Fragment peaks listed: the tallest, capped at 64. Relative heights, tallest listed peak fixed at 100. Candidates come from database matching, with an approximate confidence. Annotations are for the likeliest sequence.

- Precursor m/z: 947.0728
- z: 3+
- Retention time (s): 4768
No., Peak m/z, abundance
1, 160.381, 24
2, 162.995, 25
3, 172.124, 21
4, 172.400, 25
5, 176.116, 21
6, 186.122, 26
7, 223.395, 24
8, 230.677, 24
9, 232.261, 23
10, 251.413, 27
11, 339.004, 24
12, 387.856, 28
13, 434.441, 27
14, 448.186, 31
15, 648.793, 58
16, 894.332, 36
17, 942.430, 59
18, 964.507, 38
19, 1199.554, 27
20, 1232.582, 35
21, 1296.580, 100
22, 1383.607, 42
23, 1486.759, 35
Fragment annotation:
y8: 942.430
y11 +PEQ: 1296.580
y11^2: 648.793
y12 +S: 1383.607
y11-CH4SO: 1232.582
Top candidate: SEQSSM[Oxidation]SIEFGQESPEQSLAM[Oxidation]DFSR
Match confidence: low, 60%
Not ruled out: none of these [low, 40%]

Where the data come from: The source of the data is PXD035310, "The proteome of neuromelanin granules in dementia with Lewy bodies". The analysed material came from Homo sapiens. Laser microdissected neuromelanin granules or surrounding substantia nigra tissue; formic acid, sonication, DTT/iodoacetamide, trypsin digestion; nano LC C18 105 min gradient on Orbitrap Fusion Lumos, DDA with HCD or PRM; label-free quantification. Proteolysis: trypsin. Instrument and fragmentation method: Orbitrap Fusion Lumos, HCD.